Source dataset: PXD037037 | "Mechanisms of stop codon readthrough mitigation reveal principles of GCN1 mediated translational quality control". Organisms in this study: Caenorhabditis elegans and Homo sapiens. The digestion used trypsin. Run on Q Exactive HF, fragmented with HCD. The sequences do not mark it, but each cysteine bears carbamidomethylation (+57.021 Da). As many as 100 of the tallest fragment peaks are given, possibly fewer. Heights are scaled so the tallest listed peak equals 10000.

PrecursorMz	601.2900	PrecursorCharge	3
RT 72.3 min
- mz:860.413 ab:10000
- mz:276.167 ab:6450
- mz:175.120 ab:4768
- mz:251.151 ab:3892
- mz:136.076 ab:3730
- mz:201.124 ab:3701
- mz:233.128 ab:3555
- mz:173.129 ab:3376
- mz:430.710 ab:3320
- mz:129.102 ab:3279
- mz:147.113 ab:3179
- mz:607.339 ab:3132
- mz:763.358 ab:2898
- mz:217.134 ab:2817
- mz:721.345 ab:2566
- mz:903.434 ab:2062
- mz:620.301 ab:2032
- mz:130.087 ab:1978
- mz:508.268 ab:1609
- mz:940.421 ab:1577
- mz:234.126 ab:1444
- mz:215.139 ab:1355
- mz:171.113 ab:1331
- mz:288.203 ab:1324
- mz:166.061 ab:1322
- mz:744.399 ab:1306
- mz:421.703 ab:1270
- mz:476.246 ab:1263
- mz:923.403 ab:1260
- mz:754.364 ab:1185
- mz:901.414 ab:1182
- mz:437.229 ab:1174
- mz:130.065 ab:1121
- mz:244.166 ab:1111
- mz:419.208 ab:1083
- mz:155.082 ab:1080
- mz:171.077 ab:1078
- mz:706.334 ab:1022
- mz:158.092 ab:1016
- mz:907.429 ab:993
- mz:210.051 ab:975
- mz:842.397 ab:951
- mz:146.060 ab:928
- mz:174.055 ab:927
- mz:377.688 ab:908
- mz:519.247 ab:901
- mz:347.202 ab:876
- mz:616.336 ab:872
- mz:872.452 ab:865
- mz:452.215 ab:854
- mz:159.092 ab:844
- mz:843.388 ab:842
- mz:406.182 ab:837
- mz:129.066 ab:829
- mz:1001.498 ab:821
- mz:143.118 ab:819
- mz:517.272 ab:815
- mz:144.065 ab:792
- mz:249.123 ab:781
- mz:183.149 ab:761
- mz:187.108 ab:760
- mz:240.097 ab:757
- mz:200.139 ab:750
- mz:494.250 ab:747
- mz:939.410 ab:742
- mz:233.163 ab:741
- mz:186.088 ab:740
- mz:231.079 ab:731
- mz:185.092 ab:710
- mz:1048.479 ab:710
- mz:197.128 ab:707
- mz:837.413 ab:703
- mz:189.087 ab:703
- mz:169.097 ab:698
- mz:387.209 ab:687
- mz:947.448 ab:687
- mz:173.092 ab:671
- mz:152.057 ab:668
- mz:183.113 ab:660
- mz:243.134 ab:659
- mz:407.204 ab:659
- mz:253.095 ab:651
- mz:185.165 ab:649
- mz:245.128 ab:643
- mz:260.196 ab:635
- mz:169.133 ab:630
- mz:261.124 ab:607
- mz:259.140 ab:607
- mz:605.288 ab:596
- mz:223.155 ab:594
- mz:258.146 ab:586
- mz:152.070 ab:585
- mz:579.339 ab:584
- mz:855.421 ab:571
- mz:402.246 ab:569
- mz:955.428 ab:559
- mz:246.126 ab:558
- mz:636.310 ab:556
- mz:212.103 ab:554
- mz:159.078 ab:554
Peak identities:
* 175.120 = y1+
* 276.167 = y2+
* 347.202 = y3+
* 476.246 = y4+
* 605.288 = y5+
* 706.334 = y6+
* 763.358 = y7+
* 860.413 = y8+
* 430.710 = y8++
* 947.448 = y9+
* 1048.479 = y10+
* 251.151 = b2+
* 437.229 = b3+
* 508.268 = b4+
* 607.339 = b5+
* 754.364 = b6+
* 377.688 = b6++
* 855.421 = b7+
* 158.092 = y1-NH3+
* 259.140 = y2-NH3+
* 842.397 = y8-H2O+
* 843.388 = y8-NH3+
* 421.703 = y8-H2O++
* 837.413 = b7-H2O+
* 419.208 = b7-H2O++
* 223.155 = a2+
* 579.339 = a5+
* 494.250 = internal-HWAV
* 159.092 = imm. W
Putative IDs:
#1 IHWAVM[Oxidation]TSPGTEEATR (confidence 0.99)
PTMs: oxidation on M6; Molecular formula: C77H120N22O26S; Theoretical neutral mass: 1800.8465 Da; Precursor mass error: +0.9 ppm; Share of listed intensity explained: 40%; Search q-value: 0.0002; Protein's organism: Caenorhabditis elegans; Neutral mass: 1800.848 Da; Residues whose order the peaks leave open: I1-H2